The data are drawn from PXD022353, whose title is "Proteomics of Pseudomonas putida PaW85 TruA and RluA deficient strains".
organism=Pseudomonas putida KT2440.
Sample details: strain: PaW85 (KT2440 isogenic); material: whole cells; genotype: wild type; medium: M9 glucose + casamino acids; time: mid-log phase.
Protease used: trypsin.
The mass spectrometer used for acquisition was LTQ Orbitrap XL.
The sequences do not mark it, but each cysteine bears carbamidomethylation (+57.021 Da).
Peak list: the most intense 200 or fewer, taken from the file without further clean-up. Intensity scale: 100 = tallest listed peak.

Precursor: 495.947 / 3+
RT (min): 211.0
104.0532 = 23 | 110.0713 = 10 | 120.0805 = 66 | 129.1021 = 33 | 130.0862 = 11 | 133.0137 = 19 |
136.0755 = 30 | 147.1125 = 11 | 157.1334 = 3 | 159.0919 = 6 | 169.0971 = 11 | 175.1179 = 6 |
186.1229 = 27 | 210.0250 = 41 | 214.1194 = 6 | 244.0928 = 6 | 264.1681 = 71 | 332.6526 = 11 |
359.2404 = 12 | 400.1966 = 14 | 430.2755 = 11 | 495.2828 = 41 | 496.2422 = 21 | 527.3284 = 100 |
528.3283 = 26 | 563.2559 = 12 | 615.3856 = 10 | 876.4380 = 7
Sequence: NVWYLPSVPALAR
Match confidence: secure, 99%
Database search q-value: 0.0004
Protein match: tRNA U34 carboxymethyltransferase (cmoB, Q88MX8)
Position in protein: 244-256
Neutral mass: 1484.819 Da
Order not fixed by the main ion series: N1-V2, L5-V8, L11-A12
Labelled peaks:
y1: 175.1179
y3: 359.2404
y4: 430.2755
y5: 527.3284
y5^2: 264.1681
b2: 214.1194
b3: 400.1966
b4: 563.2559
a2: 186.1229
internal PA: 169.0971
imm. Y: 136.0755
imm. W: 159.0919
y5 iso1: 528.3283